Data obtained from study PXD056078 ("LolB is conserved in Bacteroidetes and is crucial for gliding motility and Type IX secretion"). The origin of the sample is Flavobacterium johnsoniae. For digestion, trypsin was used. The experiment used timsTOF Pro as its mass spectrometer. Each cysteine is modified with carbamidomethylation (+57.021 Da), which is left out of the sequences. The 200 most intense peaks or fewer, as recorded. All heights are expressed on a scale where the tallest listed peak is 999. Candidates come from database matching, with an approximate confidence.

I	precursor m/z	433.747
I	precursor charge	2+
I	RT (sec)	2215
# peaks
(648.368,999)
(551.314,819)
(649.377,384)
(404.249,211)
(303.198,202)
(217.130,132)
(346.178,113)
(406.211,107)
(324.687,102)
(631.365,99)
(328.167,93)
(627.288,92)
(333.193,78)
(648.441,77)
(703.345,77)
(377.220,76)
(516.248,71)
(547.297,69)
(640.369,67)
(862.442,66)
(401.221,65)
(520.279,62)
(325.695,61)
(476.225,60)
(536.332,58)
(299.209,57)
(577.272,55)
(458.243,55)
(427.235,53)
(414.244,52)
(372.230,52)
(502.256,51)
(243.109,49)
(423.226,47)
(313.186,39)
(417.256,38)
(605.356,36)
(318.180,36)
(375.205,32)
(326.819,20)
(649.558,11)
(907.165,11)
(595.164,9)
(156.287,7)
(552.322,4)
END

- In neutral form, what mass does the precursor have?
  Computed: 865.479 Da. Method: (m/z − 1.00728) × 2.

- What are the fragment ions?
  y3 +VGK	303.20
y4 +T	404.25
y5 +F	551.31
y6 +P	648.37
y6(2+)	324.69
y5 13C	552.32
y6 13C	649.38

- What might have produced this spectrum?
  AFPFTVGK, 90%